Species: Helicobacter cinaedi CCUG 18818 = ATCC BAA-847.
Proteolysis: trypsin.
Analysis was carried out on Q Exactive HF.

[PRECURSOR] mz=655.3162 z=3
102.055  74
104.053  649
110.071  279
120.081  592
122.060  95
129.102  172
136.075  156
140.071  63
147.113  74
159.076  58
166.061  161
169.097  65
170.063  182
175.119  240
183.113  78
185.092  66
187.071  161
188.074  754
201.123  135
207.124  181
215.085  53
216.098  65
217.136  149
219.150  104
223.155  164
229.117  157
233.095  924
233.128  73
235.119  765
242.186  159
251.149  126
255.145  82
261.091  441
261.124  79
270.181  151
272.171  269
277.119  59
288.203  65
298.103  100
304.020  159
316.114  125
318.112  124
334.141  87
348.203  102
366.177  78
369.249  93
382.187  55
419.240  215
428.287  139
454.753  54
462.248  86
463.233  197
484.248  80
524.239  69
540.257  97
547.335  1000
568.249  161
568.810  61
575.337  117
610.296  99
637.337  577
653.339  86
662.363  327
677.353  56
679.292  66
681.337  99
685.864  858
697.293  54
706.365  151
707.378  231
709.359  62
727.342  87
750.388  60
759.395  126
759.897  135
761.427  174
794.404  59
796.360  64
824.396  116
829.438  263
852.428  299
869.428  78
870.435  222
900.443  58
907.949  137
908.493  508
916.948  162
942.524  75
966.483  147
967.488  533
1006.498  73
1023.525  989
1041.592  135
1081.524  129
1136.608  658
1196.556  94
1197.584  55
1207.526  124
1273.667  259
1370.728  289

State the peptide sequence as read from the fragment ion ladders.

The 3+ precursor ion, m/z 655.3162, has neutral mass 1962.927 Da.

y series, C-terminal end first, starting from the mass of water plus a proton (19.018):
y1 175.119: +156.101 = R
y2 272.171: +97.052 = P
y3 419.240: +147.069 = F
y4 547.335: +128.095 = K
y5 662.363: +115.028 = D
y6 761.427: +99.064 = V
y7 908.493: +147.066 = F
y8 1023.525: +115.032 = D
y9 1136.608: +113.083 = L/I
y10 1273.667: +137.059 = H
y11 1370.728: +97.061 = P
The gap from the last y ion to the whole peptide (MH+) is 593.21, which corresponds to a gap, left open

b fragments, read from the N-terminus, starting with one proton (1.007):
b2 261.091: +260.084 = a gap (could be E + M, in either order)
b3 318.112: +57.021 = G

Given the precursor mass, the b ion at 318.112 and the y ion at 1370.728 break bonds that are 276.10 apart: a gap (could be E + F, in either order)

Reading, N- to C-terminus: {260.084}G{276.10}PHLDFVDKFPR (unresolved stretches are given as masses). Read L as L or I.

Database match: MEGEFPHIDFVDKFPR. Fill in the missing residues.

260.084 Da is ME, whose residues add up to 260.083.
276.10 Da is EF, whose residues add up to 276.111.
Total: 1962.930 Da calculated, 1962.927 Da from the precursor.

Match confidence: confident
Marked peaks: {"102.06": "imm(E)", "104.05": "imm(M)", "110.07": "imm(H)", "120.08": "imm(F)", "159.08": "internal EG-CO", "175.12": "y1", "187.07": "internal EG", "201.12": "internal ID-CO", "207.12": "internal PH-CO", "223.16": "internal HI-CO", "229.12": "internal ID", "233.10": "a2", "235.12": "internal PH", "251.15": "internal HI", "255.15": "y2-NH3", "261.09": "b2", "272.17": "y2", "277.12": "internal EF", "298.10": "internal EGE-H2O", "316.11": "internal EGE", "318.11": "b3", "334.14": "internal GEF", "348.20": "internal PHI", "366.18": "internal HID", "382.19": "internal FPH", "419.24": "y3", "454.75": "y7²⁺", "463.23": "internal PHID", "547.34": "y4", "568.81": "y9²⁺", "610.30": "internal PHIDF", "637.34": "y10²⁺", "662.36": "y5", "677.35": "y11-NH3²⁺", "685.86": "y11²⁺", "750.39": "y12-H2O²⁺", "759.40": "y12²⁺", "759.90": "y12²⁺ isotope", "761.43": "y6", "852.43": "y14²⁺", "907.95": "y15-H2O²⁺", "908.49": "y7", "916.95": "y15²⁺", "1006.50": "y8-NH3", "1023.53": "y8", "1136.61": "y9", "1273.67": "y10", "1370.73": "y11"}